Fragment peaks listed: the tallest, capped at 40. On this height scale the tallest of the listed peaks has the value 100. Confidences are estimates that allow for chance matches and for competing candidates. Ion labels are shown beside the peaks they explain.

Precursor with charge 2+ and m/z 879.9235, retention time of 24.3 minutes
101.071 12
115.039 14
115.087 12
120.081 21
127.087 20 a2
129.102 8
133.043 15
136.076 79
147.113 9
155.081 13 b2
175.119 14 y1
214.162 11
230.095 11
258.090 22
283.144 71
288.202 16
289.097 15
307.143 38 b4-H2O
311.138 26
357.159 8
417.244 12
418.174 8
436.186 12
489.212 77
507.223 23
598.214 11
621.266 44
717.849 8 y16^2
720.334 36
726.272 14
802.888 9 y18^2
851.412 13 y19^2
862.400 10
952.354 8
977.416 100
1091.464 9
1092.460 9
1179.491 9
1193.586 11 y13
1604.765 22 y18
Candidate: GPP[+15.9949]GPSGPPGLGGPP[+15.9949]GESGR
Certainty: 20%
Alternative assignments: GPP[+15.9949]GPSGPP[+15.9949]GLGGPPGESGR (20%)
These differ only in where the modification sits.
Precursor neutral mass: 1757.832 Da

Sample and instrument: organism=Xenopus laevis. Recorded for this sample: material: calvaria bone (frontoparietal); time: stage NF60 (metamorphic tadpole). For digestion, trypsin was used. The mass spectrometer used was Q Exactive HF-X, with HCD as the fragmentation method.